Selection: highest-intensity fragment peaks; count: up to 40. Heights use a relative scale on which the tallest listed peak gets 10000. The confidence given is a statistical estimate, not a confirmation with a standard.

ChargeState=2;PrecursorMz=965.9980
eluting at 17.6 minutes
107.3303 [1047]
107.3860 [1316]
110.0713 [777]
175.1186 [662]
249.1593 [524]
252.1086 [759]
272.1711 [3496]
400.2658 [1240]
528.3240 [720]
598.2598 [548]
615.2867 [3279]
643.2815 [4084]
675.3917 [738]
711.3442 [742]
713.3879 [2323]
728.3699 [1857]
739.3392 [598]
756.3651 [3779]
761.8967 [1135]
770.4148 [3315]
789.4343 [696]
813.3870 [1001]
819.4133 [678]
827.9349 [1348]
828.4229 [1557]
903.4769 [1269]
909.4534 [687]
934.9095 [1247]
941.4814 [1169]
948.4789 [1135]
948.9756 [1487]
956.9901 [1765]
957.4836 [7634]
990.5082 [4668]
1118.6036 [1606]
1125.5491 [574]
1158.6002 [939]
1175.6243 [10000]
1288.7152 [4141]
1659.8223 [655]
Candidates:
1. LYDNHLGKSNNFQKPR (99%)
Elemental formula: C85H131N27O25
Monoisotopic mass: 1929.9809 Da
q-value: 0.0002
From protein: Myosin-6 (MYH6, P13533)
Protein positions: 553-568
Observed mass: 1929.981 Da
Order not shown by the fragments: Y2-D3
Identified fragments: {"y1": 175.12, "y2": 272.17, "y3": 400.27, "y4": 528.32, "y5": 675.39, "y6": 789.43, "y7": 903.48, "y8": 990.51, "y9": 1118.60, "y10": 1175.62, "y11": 1288.72, "y12++": 713.39, "y13++": 770.41, "y15++": 909.45, "b5": 643.28, "b6": 756.37, "b7": 813.39, "b8": 941.48, "b14": 1659.82, "y10-NH3": 1158.60, "y13-NH3++": 761.90, "y14-NH3++": 819.41, "b6-NH3": 739.34, "a2": 249.16, "a5": 615.29, "a6": 728.37, "prec-H2O++": 956.99, "prec-NH3++": 957.48, "internal-NH": 252.11, "imm H": 110.07}

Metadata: The material is from Homo sapiens. Recorded for this sample: material: right atrium biopsy; clinical group: mitral valve regurgitation; fraction: 12. The peptides come from proteins digested with trypsin. Tandem mass spectra were obtained on Q Exactive by means of HCD fragmentation.